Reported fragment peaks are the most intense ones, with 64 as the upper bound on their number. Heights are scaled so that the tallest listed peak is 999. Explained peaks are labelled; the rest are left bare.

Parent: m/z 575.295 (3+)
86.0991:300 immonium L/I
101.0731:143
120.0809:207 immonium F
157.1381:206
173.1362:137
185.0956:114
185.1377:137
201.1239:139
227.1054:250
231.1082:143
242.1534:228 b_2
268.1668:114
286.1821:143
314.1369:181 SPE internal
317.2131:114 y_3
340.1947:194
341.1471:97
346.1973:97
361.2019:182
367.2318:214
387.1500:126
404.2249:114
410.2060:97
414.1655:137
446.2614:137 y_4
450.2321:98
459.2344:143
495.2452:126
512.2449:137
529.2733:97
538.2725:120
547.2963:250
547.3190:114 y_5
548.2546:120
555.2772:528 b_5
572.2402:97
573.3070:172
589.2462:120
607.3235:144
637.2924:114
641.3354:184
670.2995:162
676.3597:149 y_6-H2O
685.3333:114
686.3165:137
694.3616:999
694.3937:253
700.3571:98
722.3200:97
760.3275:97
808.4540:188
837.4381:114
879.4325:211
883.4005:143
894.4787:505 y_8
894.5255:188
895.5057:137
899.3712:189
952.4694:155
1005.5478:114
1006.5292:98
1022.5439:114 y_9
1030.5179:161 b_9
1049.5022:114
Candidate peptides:
1. LQSPEFQSLFTEGLK [secure]
Mods: none; Elemental formula: C79H122N18O25; Monoisotopic mass: 1722.8829 Da; Bond coverage: 8 of 14; Taxon: Homo sapiens; Measured neutral mass: 1722.863 Da; Order not shown by the fragments: L1-Q2, S3-E5, S8-L9, G13-K15

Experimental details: Organism(s): Homo sapiens. Protease for the digest: trypsin. Run on TripleTOF 5600.